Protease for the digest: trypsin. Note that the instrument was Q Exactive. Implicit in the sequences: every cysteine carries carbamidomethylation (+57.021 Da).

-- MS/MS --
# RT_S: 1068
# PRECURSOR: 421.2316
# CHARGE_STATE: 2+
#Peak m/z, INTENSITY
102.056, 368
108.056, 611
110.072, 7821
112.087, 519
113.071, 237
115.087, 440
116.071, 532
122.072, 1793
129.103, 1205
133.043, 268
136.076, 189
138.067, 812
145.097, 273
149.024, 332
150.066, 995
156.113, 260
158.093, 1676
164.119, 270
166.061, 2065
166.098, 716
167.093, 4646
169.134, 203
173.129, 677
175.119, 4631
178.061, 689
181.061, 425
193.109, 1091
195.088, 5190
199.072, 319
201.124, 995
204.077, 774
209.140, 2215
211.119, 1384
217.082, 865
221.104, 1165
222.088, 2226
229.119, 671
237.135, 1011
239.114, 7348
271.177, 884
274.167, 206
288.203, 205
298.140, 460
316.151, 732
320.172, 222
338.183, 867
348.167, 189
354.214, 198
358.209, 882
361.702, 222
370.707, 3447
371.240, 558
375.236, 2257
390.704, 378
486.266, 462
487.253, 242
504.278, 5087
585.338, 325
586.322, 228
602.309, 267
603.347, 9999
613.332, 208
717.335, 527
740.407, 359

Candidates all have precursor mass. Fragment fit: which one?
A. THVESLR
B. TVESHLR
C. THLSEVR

Best fit: A
Matched b and y ion counts: 9 for A, 5 for B and 5 for C.

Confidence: very strong, 99%
Fragment matches: y1 175.119; y2 288.203; y3 375.236; y4 504.278; y5 603.347; y6 740.407; y6 2+ 370.707; b2 239.114; b3 338.183; y1-NH3 158.093; y2-NH3 271.177; y3-NH3 358.209; y4-H2O 486.266; y4-NH3 487.253; y5-H2O 585.338; y5-NH3 586.322; y6-H2O 2+ 361.702; b2-H2O 221.104; b3-H2O 320.172; a2 211.119; internal SL-CO 173.129; internal ES-H2O 199.072; internal SL 201.124; internal HV-CO 209.140; internal ES 217.082; internal VE 229.119; internal HV 237.135; internal VES-H2O 298.140; internal VES 316.151; imm(E) 102.056; imm(H) 110.072; imm(R-NH3) 112.087